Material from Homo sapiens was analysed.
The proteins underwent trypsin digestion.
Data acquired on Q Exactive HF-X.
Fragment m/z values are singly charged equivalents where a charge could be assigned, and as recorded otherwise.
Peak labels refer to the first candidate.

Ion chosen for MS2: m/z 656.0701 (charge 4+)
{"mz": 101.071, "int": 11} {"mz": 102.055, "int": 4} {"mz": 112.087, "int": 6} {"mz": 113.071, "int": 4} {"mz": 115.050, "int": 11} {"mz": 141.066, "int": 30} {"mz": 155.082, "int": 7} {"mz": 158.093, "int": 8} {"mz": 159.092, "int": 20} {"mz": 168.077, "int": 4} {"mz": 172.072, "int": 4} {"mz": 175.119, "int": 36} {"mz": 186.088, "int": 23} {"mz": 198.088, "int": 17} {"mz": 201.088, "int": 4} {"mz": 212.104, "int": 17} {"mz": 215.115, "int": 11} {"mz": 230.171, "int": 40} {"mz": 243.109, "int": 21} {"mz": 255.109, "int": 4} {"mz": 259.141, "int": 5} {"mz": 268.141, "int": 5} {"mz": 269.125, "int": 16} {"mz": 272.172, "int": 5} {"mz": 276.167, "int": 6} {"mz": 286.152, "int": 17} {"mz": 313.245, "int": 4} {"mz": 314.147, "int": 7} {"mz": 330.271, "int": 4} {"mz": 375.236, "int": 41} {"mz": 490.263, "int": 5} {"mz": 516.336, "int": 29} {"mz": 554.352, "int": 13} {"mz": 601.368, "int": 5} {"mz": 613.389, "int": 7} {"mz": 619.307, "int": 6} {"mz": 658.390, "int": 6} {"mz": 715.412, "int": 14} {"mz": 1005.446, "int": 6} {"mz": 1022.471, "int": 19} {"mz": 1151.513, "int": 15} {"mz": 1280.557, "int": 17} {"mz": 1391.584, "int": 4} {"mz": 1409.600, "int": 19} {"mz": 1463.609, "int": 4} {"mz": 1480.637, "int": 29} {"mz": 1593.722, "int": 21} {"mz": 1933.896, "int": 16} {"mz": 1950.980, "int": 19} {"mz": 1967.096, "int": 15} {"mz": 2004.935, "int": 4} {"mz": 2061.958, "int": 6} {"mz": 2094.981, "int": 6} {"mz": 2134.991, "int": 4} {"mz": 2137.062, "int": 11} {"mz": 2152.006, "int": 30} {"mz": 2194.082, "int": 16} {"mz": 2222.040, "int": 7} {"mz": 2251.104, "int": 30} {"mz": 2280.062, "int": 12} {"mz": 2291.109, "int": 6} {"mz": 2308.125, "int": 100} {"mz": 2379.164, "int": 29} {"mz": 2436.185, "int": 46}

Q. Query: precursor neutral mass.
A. A neutral mass of 2620.251 Da follows from (m/z − 1.00728) × 4.

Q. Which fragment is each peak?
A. 175.119 y1 +R; 276.167 y2 +T; 375.236 y3 +V; 490.263 y4 +D; 619.307 y5 +E; 259.141 y6^3 +R; 1022.471 y8 +SC[Carbamidomethyl]; 1151.513 y9 +E; 1280.557 y10 +E; 1409.600 y11 +E; 1480.637 y12 +A; 1593.722 y13 +L; 1950.980 y14 +K[TMT6plex]; 2137.062 y15 +W; 2194.082 y16 +G; 2251.104 y17 +G; 2308.125 y18 +G; 2379.164 y19 +A; 2436.185 y20 +G; 115.050 b2 +GG; 186.088 b3 +A; 243.109 b4 +G; 314.147 b5 +A; 1005.446 y8-NH3; 1391.584 y11-H2O; 1463.609 y12-NH3; 2291.109 y18-NH3; 168.077 b3-H2O; 158.093 a3; 215.115 a4; 286.152 a5; 172.072 internal-GGG; 201.088 internal-AE; 601.368 internal-GWK[TMT6plex]; 658.390 internal-GGWK[TMT6plex]; 102.055 imm(E); 112.087 imm(R-NH3); 159.092 imm(W); 230.171 intact tag

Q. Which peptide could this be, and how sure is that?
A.
- GGAGAGGGWK[TMT6plex]LAEEESC[Carbamidomethyl]REDVTR, almost certain

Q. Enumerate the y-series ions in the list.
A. y1, y2, y3, y4, y5, y6, y8, y9, y10, y11, y12, y13, y14, y15, y16, y17, y18, y19 and y20.

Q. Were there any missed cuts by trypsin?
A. Yes, 2: after K10 and R18.

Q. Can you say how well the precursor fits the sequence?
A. +0.4 ppm, based on a calculated m/z of 656.0698.

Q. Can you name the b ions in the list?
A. b2, b3, b4 and b5.